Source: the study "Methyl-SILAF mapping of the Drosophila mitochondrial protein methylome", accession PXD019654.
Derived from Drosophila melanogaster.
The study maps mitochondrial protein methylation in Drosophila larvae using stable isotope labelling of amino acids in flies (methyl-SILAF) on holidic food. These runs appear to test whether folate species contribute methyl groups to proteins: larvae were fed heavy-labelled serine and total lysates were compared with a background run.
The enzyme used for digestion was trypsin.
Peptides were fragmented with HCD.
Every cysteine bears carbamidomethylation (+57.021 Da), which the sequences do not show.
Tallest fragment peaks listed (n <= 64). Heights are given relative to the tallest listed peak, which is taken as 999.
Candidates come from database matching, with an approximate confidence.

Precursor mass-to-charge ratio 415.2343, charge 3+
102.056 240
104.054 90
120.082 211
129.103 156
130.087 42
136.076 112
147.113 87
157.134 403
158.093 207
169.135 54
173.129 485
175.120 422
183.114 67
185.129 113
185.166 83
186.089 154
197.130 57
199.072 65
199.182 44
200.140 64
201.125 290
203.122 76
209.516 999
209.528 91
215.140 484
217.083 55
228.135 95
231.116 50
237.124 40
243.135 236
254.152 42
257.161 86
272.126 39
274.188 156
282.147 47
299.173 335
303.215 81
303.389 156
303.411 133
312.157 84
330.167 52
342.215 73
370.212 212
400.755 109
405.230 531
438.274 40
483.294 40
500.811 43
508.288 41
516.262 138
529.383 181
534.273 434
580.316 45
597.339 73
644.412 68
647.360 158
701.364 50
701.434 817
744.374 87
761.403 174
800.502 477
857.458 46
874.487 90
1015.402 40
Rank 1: ALNAINLEMVR
Match confidence: near certain, 99%
Precursor error: +4.5 ppm
Cleavages seen: 9 of 10
Species: Drosophila melanogaster
Neutral mass: 1242.681 Da
Peak annotations:
102.056 240 immonium E
104.054 90 immonium M
120.082 211 none
129.103 156 none
130.087 42 none
136.076 112 none
147.113 87 none
157.134 403 a2+
158.093 207 y1-NH3+
169.135 54 none
173.129 485 none
175.120 422 y1+
183.114 67 none
185.129 113 b2+
185.166 83 none
186.089 154 none
197.130 57 none
199.072 65 none
199.182 44 none
200.140 64 none
201.125 290 none
203.122 76 none
209.516 999 none
209.528 91 none
215.140 484 none
217.083 55 none
228.135 95 none
231.116 50 none
237.124 40 none
243.135 236 none
254.152 42 none
257.161 86 y2-NH3+
272.126 39 none
274.188 156 y2+
282.147 47 b3-NH3+
299.173 335 b3+
303.215 81 none
303.389 156 none
303.411 133 none
312.157 84 none
330.167 52 none
342.215 73 a4+
370.212 212 b4+
400.755 109 none
405.230 531 y3+
438.274 40 none
483.294 40 b5+
500.811 43 none
508.288 41 none
516.262 138 y4-H2O+
529.383 181 none
534.273 434 y4+
580.316 45 b6-NH3+
597.339 73 b6+
644.412 68 none
647.360 158 y5+
701.364 50 none
701.434 817 none
744.374 87 y6-NH3+
761.403 174 y6+
800.502 477 none
857.458 46 y7-NH3+
874.487 90 y7+
1015.402 40 none
Likely interfering peptide: LESLVGDLIKR [z=3] - b2+ 243.135, y2+ 303.215, b3+ 330.167, y4+ 529.383, y5+ 644.412, y6+ 701.434, y7+ 800.502